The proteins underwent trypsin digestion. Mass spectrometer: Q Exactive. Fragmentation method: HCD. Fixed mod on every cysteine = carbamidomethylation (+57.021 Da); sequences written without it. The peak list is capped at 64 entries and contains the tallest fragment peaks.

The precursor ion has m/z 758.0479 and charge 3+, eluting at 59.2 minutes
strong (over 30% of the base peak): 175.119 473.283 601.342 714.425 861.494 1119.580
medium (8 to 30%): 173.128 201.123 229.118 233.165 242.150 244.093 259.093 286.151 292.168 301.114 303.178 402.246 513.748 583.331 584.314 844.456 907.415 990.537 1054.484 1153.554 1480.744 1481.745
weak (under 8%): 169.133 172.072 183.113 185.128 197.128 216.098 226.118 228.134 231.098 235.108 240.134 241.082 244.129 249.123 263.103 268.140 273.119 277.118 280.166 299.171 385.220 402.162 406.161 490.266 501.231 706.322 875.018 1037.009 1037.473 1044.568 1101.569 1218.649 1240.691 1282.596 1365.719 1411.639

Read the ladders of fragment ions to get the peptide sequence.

Precursor at m/z 758.0479 and 3+, hence neutral mass 2271.122 Da.

y ions in order from the C-terminus, measured from water plus a proton (19.018):
y1 175.119: +156.101 = R
y2 303.178: +128.059 = Q
y3 402.246: +99.068 = V
y4 473.283: +71.037 = A
y5 601.342: +128.059 = Q
y6 714.425: +113.083 = L/I
y7 861.494: +147.069 = F
y8 990.537: +129.043 = E
y9 1119.580: +129.043 = E
y10 1218.649: +99.069 = V
y11 1365.719: +147.070 = F
y12 1480.744: +115.025 = D
Step from the last y ion to MH+: 791.39 = residues not identified by this step

b series, N-terminal end first, starting from the mass of a proton (1.007):
b2 201.123: +200.116 = a gap consistent with L/I + S, or T + V
b? 501.231: +300.108 = a gap consistent with H + Y, or N + W
b? 907.415: +406.184 = residues not identified by this step
b? 1054.484: +147.069 = F
b? 1153.554: +99.070 = V
b? 1282.596: +129.042 = E
b? 1411.639: +129.043 = E

Between the cleavages of b 501.231 and y 1480.744, by the precursor mass: 291.16 = a gap consistent with K + Y

So far the sequence reads <200.116><300.108><291.16>DFVEEFLQAVQR, with masses in place of the unread parts. Any L could be I.

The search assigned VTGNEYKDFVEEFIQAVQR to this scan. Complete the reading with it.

200.116 = VT (calculated 200.116)
300.108 = GNE (calculated 300.107)
291.16 = YK (calculated 291.158)
Peptide mass: 2271.117 Da (calculated).

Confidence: very high, 99%
Assigned peaks: [(172.072, "internal GN"), (173.128, "a2"), (175.119, "y1"), (183.113, "b2-H2O"), (201.123, "b2"), (216.098, "internal NE-CO"), (228.134, "internal VQ"), (229.118, "internal VE"), (231.098, "internal EE-CO"), (235.108, "internal DF-CO"), (240.134, "b3-H2O"), (241.082, "internal EE-H2O"), (242.150, "internal IQ"), (244.093, "internal NE"), (244.129, "internal KD"), (249.123, "internal EF-CO"), (259.093, "internal EE"), (263.103, "internal DF"), (273.119, "internal TGN"), (277.118, "internal EF"), (286.151, "y2-NH3"), (292.168, "internal YK"), (299.171, "internal QAV"), (301.114, "internal GNE"), (303.178, "y2"), (385.220, "y3-NH3"), (402.162, "internal TGNE"), (402.246, "y3"), (406.161, "internal EEF"), (473.283, "y4"), (490.266, "internal KDFV"), (501.231, "b5"), (584.314, "y5-NH3"), (601.342, "y5"), (706.322, "b12++"), (714.425, "y6"), (861.494, "y7"), (907.415, "b8"), (990.537, "y8"), (1054.484, "b9"), (1101.569, "y9-H2O"), (1119.580, "y9"), (1153.554, "b10"), (1218.649, "y10"), (1282.596, "b11"), (1365.719, "y11"), (1411.639, "b12"), (1480.744, "y12"), (1481.745, "y12 isotope")]